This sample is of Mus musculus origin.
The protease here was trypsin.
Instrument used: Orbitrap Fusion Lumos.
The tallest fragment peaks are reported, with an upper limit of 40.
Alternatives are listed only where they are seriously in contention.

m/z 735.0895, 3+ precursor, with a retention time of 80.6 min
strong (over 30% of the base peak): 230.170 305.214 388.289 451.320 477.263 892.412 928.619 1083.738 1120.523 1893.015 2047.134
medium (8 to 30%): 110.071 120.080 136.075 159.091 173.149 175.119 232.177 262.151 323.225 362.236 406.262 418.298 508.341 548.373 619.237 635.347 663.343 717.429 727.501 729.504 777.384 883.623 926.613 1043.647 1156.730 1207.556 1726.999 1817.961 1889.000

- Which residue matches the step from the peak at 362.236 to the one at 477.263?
  With a residue mass of 115.027, aspartate (D) matches the gap of 115.027.

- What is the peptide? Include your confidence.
  (tmtpro)-GDWNDIDSIK(tmtpro)K(tmtpro)
Probability correct: 99%
Alternative assignments: none in contention

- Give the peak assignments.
  451.320	y1
883.623	y2
1083.738	y4
1726.999	y9
362.236	b1
477.263	b2
663.343	b3
777.384	b4
892.412	b5
1120.523	b7
1207.556	b8
635.347	a3
159.091	W immonium
305.214	intact tag

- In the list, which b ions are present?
  b1, b2, b3, b4, b5, b7 and b8.

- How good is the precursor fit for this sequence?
  The error is 0.0 ppm, given a calculated m/z of 735.0895.